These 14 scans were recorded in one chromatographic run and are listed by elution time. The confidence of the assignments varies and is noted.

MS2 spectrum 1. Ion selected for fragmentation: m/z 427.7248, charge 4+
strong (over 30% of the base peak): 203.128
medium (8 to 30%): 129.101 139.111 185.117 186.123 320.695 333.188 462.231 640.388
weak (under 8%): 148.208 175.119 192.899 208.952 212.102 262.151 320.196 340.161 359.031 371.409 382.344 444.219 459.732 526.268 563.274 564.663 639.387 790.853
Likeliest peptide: LSKDHKPNQPTEASR
Certainty: 90%
Modifications: none
Formula: C71H118N24O25
Intensity explained: 22%
Fragment matches:
* 175.12 = y1
* 262.15 = y2
* 333.19 = y3
* 462.23 = y4
* 563.27 = y5
* 444.22 = y4-H2O
* 340.16 = internal PNQ

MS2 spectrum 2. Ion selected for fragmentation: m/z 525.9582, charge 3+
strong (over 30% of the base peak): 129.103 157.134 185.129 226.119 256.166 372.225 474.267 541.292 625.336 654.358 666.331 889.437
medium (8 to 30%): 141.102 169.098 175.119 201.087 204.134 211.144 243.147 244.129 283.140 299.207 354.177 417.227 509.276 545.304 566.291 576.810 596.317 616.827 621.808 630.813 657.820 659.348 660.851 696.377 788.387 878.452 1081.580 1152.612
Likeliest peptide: LAAAPAGGANKPNAPAGK
Certainty: 90%
Modifications: none
Formula: C68H114N22O21
Intensity explained: 66%
Fragment matches:
* 204.13 = y2
* 372.23 = y4
* 654.36 = y7
* 1081.58 = y12
* 541.29 = y12^2
* 1152.61 = y13
* 576.81 = y13^2
* 625.34 = y14^2
* 660.85 = y15^2
* 696.38 = y16^2
* 185.13 = b2
* 256.17 = b3
* 129.10 = y1-H2O
* 616.83 = y14-NH3^2
* 157.13 = a2
* 141.10 = internal AP-CO
* 169.10 = internal AP
* 226.12 = internal PAG
* 243.15 = internal NK
* 283.14 = internal PNA
* 354.18 = internal NAPA
Likely also present: GSVAENKTENAGIER, charge 3, m/z 525.60; its peaks: y1 175.12, b3 244.13, y4 474.27, y5 545.30, y6 659.35, y7 788.39, y8 889.44

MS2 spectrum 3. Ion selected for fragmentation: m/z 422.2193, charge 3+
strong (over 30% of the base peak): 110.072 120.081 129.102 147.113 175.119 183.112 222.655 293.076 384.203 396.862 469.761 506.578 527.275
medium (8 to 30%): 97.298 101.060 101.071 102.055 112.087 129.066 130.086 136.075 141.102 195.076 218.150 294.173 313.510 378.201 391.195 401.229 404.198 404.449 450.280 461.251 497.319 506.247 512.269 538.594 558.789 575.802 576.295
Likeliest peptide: NPDHVEELRR
Certainty: 90%
Modifications: none
Formula: C52H85N19O18
Intensity explained: 44%
Fragment matches:
* 175.12 = y1
* 222.66 = y3^2
* 401.23 = y6^2
* 469.76 = y7^2
* 313.51 = y7^3
* 527.28 = y8^2
* 575.80 = y9^2
* 384.20 = y9^3
* 461.25 = y7-NH3^2
* 195.08 = b2-NH3
* 102.06 = E immonium
* 110.07 = H immonium
* 112.09 = R-NH3 immonium

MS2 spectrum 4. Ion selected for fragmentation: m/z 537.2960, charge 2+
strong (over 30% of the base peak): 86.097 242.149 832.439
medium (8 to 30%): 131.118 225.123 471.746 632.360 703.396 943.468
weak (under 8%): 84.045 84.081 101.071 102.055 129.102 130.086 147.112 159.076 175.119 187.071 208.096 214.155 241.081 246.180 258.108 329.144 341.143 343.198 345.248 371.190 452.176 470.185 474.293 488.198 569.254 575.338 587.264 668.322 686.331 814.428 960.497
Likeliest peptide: LQEARTEVK
Certainty: 45%
Fragment matches:
* 147.11 = y1
* 246.18 = y2
* 832.44 = y7
* 960.50 = y8
* 242.15 = b2
* 371.19 = b3
* 129.10 = y1-H2O
* 130.09 = y1-NH3
* 814.43 = y7-H2O
* 943.47 = y8-NH3
* 471.75 = y8-H2O^2
* 225.12 = b2-NH3
* 214.16 = a2
* 343.20 = a3
* 258.11 = internal QE
* 329.14 = internal QEA
* 84.05 = E-H2O immonium
* 84.08 = K-NH3 immonium
* 86.10 = L/I immonium
* 101.07 = Q immonium
* 102.06 = E immonium

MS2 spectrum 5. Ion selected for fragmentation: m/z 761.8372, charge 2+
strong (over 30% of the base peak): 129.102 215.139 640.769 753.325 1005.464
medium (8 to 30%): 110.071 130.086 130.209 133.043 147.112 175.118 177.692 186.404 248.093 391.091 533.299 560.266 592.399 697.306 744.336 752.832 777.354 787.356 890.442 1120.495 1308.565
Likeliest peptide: EIC(+57.02)DDLEDRETK
Certainty: 98%
Modifications: carbamidomethylation on C3
Formula: C60H99N17O27S
Intensity explained: 73%
Fragment matches:
* 147.11 = y1
* 533.30 = y4
* 777.35 = y6
* 890.44 = y7
* 1005.46 = y8
* 1120.50 = y9
* 640.77 = y10^2
* 697.31 = y11^2
* 129.10 = y1-H2O
* 130.09 = y1-NH3
* 215.14 = a2
* 752.83 = parent-H2O^2
* 753.33 = parent-NH3^2
* 133.04 = C(cam) immonium

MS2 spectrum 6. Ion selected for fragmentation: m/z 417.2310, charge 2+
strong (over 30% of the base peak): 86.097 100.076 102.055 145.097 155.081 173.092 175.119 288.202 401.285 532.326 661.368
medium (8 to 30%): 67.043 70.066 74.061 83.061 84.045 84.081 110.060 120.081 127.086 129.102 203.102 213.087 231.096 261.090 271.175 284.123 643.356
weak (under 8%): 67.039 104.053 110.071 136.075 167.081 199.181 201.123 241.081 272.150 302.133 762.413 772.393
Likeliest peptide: ATEMILR
Certainty: 98%
Modifications: none
Formula: C35H64N10O11S
Intensity explained: 78%
Fragment matches:
* 175.12 = y1
* 288.20 = y2
* 401.29 = y3
* 532.33 = y4
* 661.37 = y5
* 762.41 = y6
* 173.09 = b2
* 302.13 = b3
* 271.18 = y2-NH3
* 643.36 = y5-H2O
* 155.08 = b2-H2O
* 284.12 = b3-H2O
* 145.10 = a2
* 203.10 = internal TE-CO
* 213.09 = internal TE-H2O
* 231.10 = internal TE
* 261.09 = internal EM
* 74.06 = T immonium
* 84.05 = E-H2O immonium
* 86.10 = L/I immonium
* 102.06 = E immonium
* 104.05 = M immonium

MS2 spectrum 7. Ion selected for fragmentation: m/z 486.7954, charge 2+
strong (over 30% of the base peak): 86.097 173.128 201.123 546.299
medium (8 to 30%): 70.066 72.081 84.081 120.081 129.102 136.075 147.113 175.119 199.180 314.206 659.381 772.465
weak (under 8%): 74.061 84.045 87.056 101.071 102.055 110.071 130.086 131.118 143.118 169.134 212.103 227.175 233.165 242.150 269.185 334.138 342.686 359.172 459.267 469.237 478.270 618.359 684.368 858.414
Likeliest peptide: TVLLNKER
Certainty: 55%
Fragment matches:
* 175.12 = y1
* 546.30 = y4
* 659.38 = y5
* 772.47 = y6
* 201.12 = b2
* 314.21 = b3
* 74.06 = a1
* 173.13 = a2
* 199.18 = internal LL-CO
* 227.18 = internal LL
* 72.08 = V immonium
* 84.05 = E-H2O immonium
* 84.08 = K-NH3 immonium
* 86.10 = L/I immonium
* 87.06 = N immonium
* 102.06 = E immonium

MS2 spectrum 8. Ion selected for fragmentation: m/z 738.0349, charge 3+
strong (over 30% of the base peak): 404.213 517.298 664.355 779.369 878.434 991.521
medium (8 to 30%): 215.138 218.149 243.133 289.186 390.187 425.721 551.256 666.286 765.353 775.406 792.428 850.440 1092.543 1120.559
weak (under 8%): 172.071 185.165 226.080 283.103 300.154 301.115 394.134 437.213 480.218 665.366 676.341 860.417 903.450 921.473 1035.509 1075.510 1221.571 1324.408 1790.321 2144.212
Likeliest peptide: LGEHNIDVLEGNEQFINAAK selected as M+1
Certainty: 90%
Modifications: none
Formula: C96H151N27O33
Intensity explained: 52%
Fragment matches:
* 218.15 = y2
* 289.19 = y3
* 300.15 = b3
* 437.21 = b4
* 551.26 = b5
* 779.37 = b7
* 390.19 = b7^2
* 878.43 = b8
* 991.52 = b9
* 1120.56 = b10
* 903.45 = y8-NH3
* 860.42 = b8-H2O
* 850.44 = a8
* 172.07 = internal GN
* 215.14 = internal LE-CO
* 243.13 = internal LE
* 283.10 = internal EGN-H2O
* 301.12 = internal EGN
* 480.22 = internal HNID

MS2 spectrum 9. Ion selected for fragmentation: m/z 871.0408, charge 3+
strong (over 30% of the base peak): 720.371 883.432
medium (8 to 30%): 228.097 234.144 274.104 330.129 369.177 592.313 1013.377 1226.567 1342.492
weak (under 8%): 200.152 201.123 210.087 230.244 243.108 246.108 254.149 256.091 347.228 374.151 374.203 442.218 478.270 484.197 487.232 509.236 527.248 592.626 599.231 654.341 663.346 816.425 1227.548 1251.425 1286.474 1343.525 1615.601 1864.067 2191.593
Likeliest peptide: DGTPGVDDDNNGEVDDIYGANMLSK
Certainty: 99%
Modifications: none
Formula: C106H163N29O46S
Intensity explained: 72%
Fragment matches:
* 234.14 = y2
* 347.23 = y3
* 478.27 = y4
* 592.31 = y5
* 663.35 = y6
* 720.37 = y7
* 883.43 = y8
* 442.22 = y8^2
* 1226.57 = y11
* 274.10 = b3
* 527.25 = b6
* 1286.47 = b13
* 1615.60 = b16
* 256.09 = b3-H2O
* 509.24 = b6-H2O
* 246.11 = a3
* 201.12 = internal LS
* 243.11 = internal GAN
* 254.15 = internal PGV
* 330.13 = internal VDD
* 369.18 = internal PGVD
* 374.15 = internal GANM
* 599.23 = internal PGVDDD

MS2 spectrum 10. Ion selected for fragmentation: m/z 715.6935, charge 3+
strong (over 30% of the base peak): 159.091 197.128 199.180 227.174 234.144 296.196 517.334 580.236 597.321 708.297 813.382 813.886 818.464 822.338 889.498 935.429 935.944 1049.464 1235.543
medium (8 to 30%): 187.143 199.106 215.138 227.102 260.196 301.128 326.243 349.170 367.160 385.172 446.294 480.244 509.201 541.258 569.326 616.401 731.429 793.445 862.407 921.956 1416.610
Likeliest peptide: LTVPEGTLVWNLNQAC(+57.02)DSK
Certainty: 99%
Modifications: carbamidomethylation on C16
Formula: C93H149N25O31S
Intensity explained: 50%
Fragment matches:
* 234.14 = y2
* 349.17 = y3
* 509.20 = y4
* 580.24 = y5
* 708.30 = y6
* 822.34 = y7
* 935.43 = y8
* 1049.46 = y9
* 1235.54 = y10
* 215.14 = b2
* 597.32 = b6
* 197.13 = b2-H2O
* 296.20 = b3-H2O
* 793.45 = b8-H2O
* 187.14 = a2
* 569.33 = a6
* 199.11 = internal PE-CO
* 227.10 = internal PE
* 301.13 = internal WN
* 385.17 = internal PEGT
* 159.09 = W immonium

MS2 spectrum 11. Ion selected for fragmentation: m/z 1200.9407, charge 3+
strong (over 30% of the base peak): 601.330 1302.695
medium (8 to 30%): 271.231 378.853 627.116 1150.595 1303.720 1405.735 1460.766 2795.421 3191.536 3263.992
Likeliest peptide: AVSSAEDFLGAGPLPAELESQASATPPVEGYIVATR
Certainty: 60%
Fragment matches:
* 601.33 = y11^2
* 1302.70 = y12
* 1460.77 = y14

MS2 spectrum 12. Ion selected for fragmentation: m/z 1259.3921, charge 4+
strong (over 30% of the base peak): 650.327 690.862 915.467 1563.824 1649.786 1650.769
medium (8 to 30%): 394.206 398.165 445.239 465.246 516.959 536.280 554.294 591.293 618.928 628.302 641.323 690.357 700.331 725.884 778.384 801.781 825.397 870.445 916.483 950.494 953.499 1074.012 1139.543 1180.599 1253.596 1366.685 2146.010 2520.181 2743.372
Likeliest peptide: unknown

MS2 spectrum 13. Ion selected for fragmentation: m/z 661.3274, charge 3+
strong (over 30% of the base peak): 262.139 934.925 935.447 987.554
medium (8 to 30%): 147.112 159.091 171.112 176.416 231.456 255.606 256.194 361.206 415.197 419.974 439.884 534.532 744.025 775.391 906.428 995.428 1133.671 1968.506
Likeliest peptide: DAKNYGSSTALVGVLDEDK
Certainty: 60%
Fragment matches:
* 147.11 = y1
* 262.14 = y2
* 775.39 = y7
* 987.55 = y9
* 995.43 = b10

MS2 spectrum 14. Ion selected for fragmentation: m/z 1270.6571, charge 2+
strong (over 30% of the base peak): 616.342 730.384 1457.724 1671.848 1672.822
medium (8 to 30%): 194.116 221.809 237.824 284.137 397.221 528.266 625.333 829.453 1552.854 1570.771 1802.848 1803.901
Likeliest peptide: LDIPWLMTLGEEEALVNPSASVR
Certainty: 90%
Modifications: none
Formula: C113H182N28O36S
Intensity explained: 74%
Fragment matches:
* 616.34 = y6
* 730.38 = y7
* 829.45 = y8
* 1457.72 = y14
* 1671.85 = y16
* 625.33 = b5
* 284.14 = internal PW
* 397.22 = internal IPW
* 528.27 = internal PWLM

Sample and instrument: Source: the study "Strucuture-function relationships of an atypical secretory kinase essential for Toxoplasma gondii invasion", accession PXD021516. Taxon: Toxoplasma gondii GT1. Toxoplasma gondii tachyzoites with the rhoptry kinase RON13 knocked down were compared with parental parasites. RON4 was immunoprecipitated and analysed by mass spectrometry to study the RON complex. The study aims to show how RON13 affects phosphorylation and invasion. RON4 immunoprecipitate run into SDS-PAGE gel, in-gel trypsin digestion, nanoLC (Easy nLC 1000, C18) on Q Exactive Plus Orbitrap. Peptides were generated by digestion with trypsin. Measurements were performed with Q Exactive Plus as the instrument.